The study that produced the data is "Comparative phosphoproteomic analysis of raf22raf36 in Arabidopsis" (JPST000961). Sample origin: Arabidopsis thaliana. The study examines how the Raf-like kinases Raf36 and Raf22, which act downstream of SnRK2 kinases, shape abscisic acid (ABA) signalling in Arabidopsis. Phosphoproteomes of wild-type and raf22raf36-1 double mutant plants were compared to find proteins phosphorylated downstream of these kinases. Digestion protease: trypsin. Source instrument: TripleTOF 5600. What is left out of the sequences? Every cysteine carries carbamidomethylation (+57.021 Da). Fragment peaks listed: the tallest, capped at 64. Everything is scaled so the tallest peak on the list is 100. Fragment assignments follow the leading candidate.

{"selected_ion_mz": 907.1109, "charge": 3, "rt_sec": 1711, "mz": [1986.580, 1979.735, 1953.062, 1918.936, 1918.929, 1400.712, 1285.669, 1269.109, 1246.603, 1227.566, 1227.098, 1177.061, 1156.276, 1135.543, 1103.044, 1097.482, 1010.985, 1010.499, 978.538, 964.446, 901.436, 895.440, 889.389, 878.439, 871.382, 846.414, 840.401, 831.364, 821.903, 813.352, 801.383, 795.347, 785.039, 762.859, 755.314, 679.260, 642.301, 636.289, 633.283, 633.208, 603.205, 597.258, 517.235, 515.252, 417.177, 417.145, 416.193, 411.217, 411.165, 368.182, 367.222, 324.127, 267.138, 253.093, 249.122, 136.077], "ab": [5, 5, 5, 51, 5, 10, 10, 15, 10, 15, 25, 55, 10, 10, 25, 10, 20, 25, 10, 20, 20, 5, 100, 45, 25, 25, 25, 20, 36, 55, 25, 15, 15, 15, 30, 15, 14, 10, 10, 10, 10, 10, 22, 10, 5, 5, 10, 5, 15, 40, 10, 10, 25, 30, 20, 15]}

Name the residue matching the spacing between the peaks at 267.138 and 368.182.
The gap equals 101.044 and corresponds to threonine (T), which has a residue mass of 101.048.

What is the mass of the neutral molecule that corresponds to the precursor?
2718.311 Da, obtained as 3 × (m/z − 1.00728).

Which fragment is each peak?
267.138 is y2 +TF, 368.182 is y3 +T, 515.252 is y4 +F, 801.383 is y7 +TGQ, 964.446 is y8 +Y, 253.093 is b2 +DH, 324.127 is b3 +A, 411.165 is b4 +S, 1285.669 is b12, 1400.712 is b13 +D, 821.903 is b16++ +ANG, 878.439 is b17++ +L, 1918.936 is b18 +Y, 1010.499 is b19++ +T, 1103.044 is b21++ +GQ, 1227.098 is b23++ +FT, 249.122 is y2-H2O, 1269.109 is b24-NH3++, 901.436 is prec-NH3+++, 136.077 is imm. Y

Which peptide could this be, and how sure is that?
1. DHASVQLNIGHLDANGLYTGQFTTF (99%)

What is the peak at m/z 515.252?
Peak at m/z 515.252, assigned y4: the last 4 residues (FTTF), charge 1+.

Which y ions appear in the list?
y2, y3, y4, y7 and y8.

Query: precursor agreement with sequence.
Computed m/z 907.1085, giving +2.6 ppm error.